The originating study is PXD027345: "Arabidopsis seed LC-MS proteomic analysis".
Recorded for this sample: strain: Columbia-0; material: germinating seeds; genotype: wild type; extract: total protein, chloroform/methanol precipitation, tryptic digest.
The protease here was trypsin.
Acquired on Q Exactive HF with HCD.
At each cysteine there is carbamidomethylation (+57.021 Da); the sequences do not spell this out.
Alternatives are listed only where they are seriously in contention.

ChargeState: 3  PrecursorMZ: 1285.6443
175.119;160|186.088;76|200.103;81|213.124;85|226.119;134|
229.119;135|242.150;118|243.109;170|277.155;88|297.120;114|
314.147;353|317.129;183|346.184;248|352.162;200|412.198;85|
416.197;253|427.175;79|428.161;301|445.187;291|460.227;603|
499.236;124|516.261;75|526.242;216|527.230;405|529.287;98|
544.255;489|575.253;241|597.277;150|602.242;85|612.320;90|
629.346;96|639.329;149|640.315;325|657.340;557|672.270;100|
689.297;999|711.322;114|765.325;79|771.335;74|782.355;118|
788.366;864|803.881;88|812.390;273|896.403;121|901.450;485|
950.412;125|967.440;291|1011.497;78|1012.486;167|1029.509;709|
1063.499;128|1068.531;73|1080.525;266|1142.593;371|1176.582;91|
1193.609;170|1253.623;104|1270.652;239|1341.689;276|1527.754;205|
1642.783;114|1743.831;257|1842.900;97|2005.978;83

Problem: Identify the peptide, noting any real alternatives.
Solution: QNAMVLPQWNANANAILYVTDGEAQIQIVNDNGNR
Assignment confidence: 0.99
Competing matches: nothing close

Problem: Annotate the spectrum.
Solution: 175.119 (y1) | 186.088 (int NA) | 200.103 (int AQ) | 226.119 (int PQ) | 242.150 (int QI) | 243.109 (b2) | 277.155 (int LY) | 297.120 (b3-NH3) | 314.147 (b3) | 317.129 (int NAM) | 346.184 (y3) | 412.198 (int PQW) | 416.197 (int NAMV) | 427.175 (b4-H2O) | 428.161 (b4-NH3) | 445.187 (b4) | 460.227 (y4) | 516.261 (a5) | 526.242 (b5-H2O) | 527.230 (b5-NH3) | 544.255 (b5) | 575.253 (y5) | 597.277 (int PQWNA) | 629.346 (a6) | 639.329 (b6-H2O) | 640.315 (b6-NH3) | 657.340 (b6) | 672.270 (y6-NH3) | 689.297 (y6) | 711.322 (int PQWNAN) | 771.335 (y7-NH3) | 788.366 (y7) | 901.450 (y8) | 1011.497 (y9-H2O) | 1012.486 (y9-NH3) | 1029.509 (y9) | 1068.531 (b9) | 1142.593 (y10) | 1253.623 (b11) | 1270.652 (y11) | 1341.689 (y12) | 1527.754 (y14) | 1642.783 (y15) | 1743.831 (y16) | 1842.900 (y17) | 2005.978 (y18)

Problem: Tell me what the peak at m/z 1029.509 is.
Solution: The peak at m/z 1029.509 is the ion y9, which here means the last 9 residues (QIVNDNGNR), charge 1+.